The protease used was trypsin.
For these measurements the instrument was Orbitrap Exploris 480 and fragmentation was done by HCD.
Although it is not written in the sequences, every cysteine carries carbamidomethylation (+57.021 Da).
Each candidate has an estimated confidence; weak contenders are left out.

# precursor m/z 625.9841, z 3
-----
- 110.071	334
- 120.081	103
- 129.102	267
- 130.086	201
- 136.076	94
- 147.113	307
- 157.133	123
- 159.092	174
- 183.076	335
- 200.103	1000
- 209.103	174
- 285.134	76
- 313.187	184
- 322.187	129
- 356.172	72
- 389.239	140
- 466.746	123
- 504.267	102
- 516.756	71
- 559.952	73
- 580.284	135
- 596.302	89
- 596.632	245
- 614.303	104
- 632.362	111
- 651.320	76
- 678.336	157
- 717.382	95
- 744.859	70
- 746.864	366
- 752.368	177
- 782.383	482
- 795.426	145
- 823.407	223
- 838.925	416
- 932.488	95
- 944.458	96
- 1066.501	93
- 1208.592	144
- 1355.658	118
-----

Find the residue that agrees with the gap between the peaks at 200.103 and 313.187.
Delta = 113.084; match: leucine or isoleucine (L/I) (residue mass 113.084).

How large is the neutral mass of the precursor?
1874.930 Da, which is the difference m/z − 1.00728 multiplied by 3.

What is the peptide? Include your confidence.
AQIAHFFEHYKDLEK
Chance of being right: 0.99

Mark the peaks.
{"200.103": "b2", "782.383": "y12²⁺", "838.925": "y13²⁺", "746.864": "y11²⁺", "183.076": "b2-NH3", "110.071": "immonium H", "147.113": "y1", "129.102": "y1-H2O", "130.086": "y1-NH3", "313.187": "b3", "209.103": "internal-AH", "678.336": "y10²⁺", "795.426": "y6", "1208.592": "y9", "389.239": "y3", "322.187": "internal-IAH", "466.746": "y7²⁺", "1355.658": "y10", "632.362": "y5", "120.081": "immonium F", "504.267": "y4", "944.458": "b8", "932.488": "y7", "136.076": "immonium Y", "285.134": "internal-HF", "651.320": "b6-NH3", "356.172": "internal-AHF"}

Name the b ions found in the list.
b2, b3 and b8.